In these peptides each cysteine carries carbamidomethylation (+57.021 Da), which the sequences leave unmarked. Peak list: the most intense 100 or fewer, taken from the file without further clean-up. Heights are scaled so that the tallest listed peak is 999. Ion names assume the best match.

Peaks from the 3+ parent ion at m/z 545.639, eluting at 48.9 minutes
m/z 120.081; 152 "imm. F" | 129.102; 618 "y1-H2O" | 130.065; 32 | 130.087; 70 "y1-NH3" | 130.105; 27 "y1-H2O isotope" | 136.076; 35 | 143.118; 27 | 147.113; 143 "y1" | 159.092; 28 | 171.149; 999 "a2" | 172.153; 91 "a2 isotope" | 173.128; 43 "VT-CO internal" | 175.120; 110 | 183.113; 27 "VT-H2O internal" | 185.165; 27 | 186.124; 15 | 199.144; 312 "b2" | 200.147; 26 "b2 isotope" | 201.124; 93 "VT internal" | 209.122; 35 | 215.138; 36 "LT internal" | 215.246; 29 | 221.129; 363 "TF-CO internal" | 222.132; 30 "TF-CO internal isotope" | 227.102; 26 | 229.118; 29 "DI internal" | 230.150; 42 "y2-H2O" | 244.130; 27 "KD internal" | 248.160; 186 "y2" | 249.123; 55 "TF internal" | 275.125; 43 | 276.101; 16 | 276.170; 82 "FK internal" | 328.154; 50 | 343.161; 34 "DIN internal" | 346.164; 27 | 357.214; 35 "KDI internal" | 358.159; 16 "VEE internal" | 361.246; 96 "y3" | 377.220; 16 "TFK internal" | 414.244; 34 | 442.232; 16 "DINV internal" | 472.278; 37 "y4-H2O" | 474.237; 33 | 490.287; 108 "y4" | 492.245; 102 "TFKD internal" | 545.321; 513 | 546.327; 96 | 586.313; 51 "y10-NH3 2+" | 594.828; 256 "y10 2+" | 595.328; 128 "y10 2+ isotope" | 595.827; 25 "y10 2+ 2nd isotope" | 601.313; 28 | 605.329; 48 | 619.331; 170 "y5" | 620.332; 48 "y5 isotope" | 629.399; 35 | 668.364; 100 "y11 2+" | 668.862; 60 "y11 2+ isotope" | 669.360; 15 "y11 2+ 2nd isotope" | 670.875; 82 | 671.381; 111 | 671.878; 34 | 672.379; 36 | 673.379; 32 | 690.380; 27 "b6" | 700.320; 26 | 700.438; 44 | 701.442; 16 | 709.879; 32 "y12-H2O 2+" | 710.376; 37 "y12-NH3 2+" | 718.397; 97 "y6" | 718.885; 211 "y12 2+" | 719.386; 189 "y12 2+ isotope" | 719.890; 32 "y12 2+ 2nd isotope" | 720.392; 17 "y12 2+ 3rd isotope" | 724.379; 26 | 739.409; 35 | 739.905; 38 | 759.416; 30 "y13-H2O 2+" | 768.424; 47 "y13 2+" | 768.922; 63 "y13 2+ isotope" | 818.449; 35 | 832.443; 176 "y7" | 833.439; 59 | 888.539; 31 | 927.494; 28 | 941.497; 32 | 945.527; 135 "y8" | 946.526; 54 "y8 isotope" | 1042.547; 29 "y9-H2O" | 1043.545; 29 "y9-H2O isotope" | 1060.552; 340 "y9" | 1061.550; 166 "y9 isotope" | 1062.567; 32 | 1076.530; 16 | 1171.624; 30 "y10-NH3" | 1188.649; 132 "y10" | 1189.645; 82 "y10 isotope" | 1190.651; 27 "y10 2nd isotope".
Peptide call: VVTFKDINVEELTK [confident, 99%]
Modified residues: none; Chemical formula: C74H123N17O24; Intensity explained: 77%; Protein: Protein often found in Actinomycetes clustered with signal peptidase and/or RNaseHII (FRAAL5786, Q0RDP8); Position in protein: 82-95; Protein's organism: Frankia alni; Measured neutral mass: 1633.895 Da

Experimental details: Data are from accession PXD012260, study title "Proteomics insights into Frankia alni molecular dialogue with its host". Organism(s): Frankia alni ACN14a. Recorded for this sample: strain: ACN14a. Digestion: trypsin. The instrument used was Q Exactive.